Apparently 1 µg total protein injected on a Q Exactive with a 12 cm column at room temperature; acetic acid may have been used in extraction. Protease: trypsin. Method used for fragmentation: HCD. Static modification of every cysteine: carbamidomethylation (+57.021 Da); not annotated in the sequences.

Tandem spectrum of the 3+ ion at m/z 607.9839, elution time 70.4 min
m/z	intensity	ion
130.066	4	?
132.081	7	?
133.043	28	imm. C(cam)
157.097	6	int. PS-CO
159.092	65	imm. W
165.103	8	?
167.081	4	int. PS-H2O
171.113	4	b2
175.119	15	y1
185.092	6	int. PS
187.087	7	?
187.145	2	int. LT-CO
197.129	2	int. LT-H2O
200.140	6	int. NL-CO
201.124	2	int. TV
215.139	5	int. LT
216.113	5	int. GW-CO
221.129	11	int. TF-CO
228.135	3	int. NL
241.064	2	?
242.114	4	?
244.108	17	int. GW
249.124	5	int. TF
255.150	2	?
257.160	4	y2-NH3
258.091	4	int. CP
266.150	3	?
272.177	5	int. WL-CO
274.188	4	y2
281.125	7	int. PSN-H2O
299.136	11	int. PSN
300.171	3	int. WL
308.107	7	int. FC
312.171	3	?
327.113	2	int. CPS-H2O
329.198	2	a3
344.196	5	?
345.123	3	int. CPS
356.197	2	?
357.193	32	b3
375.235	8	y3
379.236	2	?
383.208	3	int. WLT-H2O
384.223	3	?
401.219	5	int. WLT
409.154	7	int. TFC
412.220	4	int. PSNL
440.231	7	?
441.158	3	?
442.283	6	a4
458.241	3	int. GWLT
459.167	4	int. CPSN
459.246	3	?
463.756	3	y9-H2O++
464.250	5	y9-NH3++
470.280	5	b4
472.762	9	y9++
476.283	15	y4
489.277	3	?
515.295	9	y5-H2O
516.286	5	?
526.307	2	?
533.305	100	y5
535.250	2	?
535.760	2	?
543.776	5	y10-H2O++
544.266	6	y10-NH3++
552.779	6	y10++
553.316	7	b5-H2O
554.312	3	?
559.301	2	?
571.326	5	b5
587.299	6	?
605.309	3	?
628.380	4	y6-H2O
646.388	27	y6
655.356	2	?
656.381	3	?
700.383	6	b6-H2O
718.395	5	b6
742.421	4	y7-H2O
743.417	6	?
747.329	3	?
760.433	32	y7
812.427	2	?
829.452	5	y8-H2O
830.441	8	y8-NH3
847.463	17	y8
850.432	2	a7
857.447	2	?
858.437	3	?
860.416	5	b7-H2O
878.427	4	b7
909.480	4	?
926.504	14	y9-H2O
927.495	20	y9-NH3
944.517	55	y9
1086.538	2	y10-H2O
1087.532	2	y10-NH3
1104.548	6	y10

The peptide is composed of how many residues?
The peptide is 16 residues long.

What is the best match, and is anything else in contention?
LGWLTFCPSNLGTTVR
Chance of being right: 0.99

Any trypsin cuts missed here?
No, none.